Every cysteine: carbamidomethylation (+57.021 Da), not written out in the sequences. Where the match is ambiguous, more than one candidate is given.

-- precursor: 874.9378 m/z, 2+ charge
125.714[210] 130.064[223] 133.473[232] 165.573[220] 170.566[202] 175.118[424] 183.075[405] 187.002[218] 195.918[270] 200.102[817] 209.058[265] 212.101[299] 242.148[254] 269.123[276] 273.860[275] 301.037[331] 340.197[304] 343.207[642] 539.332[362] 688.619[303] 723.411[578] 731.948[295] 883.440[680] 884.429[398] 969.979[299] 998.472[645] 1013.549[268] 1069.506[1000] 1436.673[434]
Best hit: AQLGPNVADCPSPVPAR
P(correct): 0.99
PTMs: only the fixed ones; Molecular formula: C74H121N23O24S; Calculated mass: 1747.8676 Da; Error: -3.7 ppm; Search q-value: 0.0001; Measured neutral mass: 1747.861 Da; Order not fixed by the main ion series: A1-Q2, G4-V7, P11-S12, P13-V14, P15-A16
Ions assigned: 1069.506 [y10] | 200.102 [b2] | 883.440 [y8] | 998.472 [y9] | 343.207 [y3] | 723.411 [y7] | 1436.673 [y14] | 175.118 [y1] | 183.075 [b2-NH3] | 539.332 [y5] | 212.101 [int. PN] | 269.123 [int. GPN] | 242.148 [int. QL]

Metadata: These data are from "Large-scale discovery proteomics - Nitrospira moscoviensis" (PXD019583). The biological material was derived from Nitrospira moscoviensis. Recorded for this sample: run type: fraction series; strain: M-1; genome: NZ_CP011801.1; material: cells; medium: NOB mineral salts medium with nitrite; setting: membrane bioreactor, steady state; extract: soluble protein fraction, high pH reversed-phase fractionated; fraction: high pH fraction 4. Cleavage enzyme: trypsin. Source instrument: Q Exactive.